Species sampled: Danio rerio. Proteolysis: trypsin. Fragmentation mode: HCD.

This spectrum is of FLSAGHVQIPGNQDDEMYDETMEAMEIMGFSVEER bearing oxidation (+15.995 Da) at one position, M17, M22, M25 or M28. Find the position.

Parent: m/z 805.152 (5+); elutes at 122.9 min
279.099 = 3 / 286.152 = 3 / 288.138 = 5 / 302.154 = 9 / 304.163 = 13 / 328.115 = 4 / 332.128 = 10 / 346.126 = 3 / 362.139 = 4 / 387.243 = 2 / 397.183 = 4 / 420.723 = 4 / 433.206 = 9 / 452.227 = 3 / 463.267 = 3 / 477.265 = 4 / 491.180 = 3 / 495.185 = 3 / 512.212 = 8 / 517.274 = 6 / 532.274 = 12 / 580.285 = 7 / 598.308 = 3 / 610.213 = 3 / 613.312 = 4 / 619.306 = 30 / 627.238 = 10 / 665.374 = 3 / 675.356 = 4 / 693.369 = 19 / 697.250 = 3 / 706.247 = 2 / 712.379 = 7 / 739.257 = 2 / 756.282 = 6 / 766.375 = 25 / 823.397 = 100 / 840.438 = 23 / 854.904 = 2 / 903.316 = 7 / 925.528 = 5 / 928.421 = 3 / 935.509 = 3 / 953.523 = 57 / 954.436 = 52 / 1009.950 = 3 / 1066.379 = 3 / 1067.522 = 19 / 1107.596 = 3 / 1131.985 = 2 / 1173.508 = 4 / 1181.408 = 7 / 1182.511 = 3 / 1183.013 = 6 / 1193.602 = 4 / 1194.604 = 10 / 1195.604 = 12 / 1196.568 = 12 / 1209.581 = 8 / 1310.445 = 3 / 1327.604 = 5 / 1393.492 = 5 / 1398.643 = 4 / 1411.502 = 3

Localized to M17: FLSAGHVQIPGNQDDEM[+15.9949]YDETMEAMEIMGFSVEER. Ion(s) b17^2+ at 928.421, b18^2+ at 1009.950 and b21^2+ at 1182.511: match for M17, no match for M22. The fragment evidence, b17^2+ at 928.421, y11 at 1327.604 and y12 at 1398.643, agrees with M17 but not with M25. Compatible with y8 at 954.436, y9 at 1067.522 and y10 at 1196.568: M17. Not compatible: M28.

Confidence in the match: 98%
Interpreted peaks:
* 279.10 = internal YD
* 286.15 = y2-H2O
* 302.15 = internal IMG
* 304.16 = y2
* 328.12 = internal DET-H2O
* 332.13 = internal MEA
* 346.13 = internal DET
* 362.14 = internal ETM
* 397.18 = internal PGNQ
* 420.72 = b8^2+
* 433.21 = y3
* 477.27 = b9^2+
* 491.18 = internal ETME
* 512.21 = internal PGNQD
* 517.27 = b10-NH3^2+
* 532.27 = y4
* 613.31 = b6
* 619.31 = y5
* 627.24 = internal PGNQDD
* 675.36 = b13^2+
* 712.38 = b7
* 766.38 = y6
* 823.40 = y7
* 840.44 = b8
* 854.90 = b16^2+
* 925.53 = a9
* 928.42 = b17^2+
* 935.51 = b9-H2O
* 953.52 = b9
* 954.44 = y8
* 1009.95 = b18^2+
* 1067.52 = y9
* 1107.60 = b11
* 1131.99 = b20^2+
* 1173.51 = b21-H2O^2+
* 1182.51 = b21^2+
* 1183.01 = b21^2+ isotope
* 1196.57 = y10
* 1327.60 = y11
* 1398.64 = y12